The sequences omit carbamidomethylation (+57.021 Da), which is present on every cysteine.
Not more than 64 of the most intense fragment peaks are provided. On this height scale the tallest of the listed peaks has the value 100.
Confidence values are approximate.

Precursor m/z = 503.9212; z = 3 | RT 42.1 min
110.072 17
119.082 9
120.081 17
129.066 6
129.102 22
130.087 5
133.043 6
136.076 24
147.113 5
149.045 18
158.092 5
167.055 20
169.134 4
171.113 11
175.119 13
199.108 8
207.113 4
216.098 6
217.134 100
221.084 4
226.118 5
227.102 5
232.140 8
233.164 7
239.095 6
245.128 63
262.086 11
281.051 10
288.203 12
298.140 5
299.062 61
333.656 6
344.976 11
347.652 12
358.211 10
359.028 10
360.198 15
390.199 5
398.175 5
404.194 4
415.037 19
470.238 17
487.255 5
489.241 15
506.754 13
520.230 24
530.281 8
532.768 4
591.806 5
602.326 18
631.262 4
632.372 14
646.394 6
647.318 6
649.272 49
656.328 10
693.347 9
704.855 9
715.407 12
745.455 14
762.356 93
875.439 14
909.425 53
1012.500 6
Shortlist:
#1 TPEAVHCLLEQGR	99%
Modified residues: only the fixed ones
Calculated monoisotopic mass: 1508.7406 Da
Precursor error: +0.8 ppm
Backbone bonds with an ion: 11 of 12
Protein's organism: Felis catus
Observed mass: 1508.742 Da
Order not fixed by the main ion series: A4-V5
Ion assignments: 110.072 imm(H); 133.043 imm(C(cam)); 158.092 y1-NH3; 171.113 a2; 175.119 y1; 199.108 b2; 232.140 y2; 298.140 internal-PEA; 358.211 y6++; 360.198 y3; 398.175 b7++; 470.238 y12+++; 489.241 y4; 506.754 y8++; 591.806 y10++; 602.326 y5; 647.318 y11-H2O++; 656.328 y11++; 704.855 y12++; 715.407 y6; 875.439 y7; 1012.500 y8

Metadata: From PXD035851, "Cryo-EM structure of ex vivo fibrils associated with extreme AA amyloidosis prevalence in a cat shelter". Derived from Felis catus. Conditions of this sample: strain: domestic short hair; material: kidney; health: AA amyloidosis with renal failure; setting: animal shelter. Proteins were cut into peptides with trypsin. The fragmentation method was HCD, and the measurements were made on Q Exactive.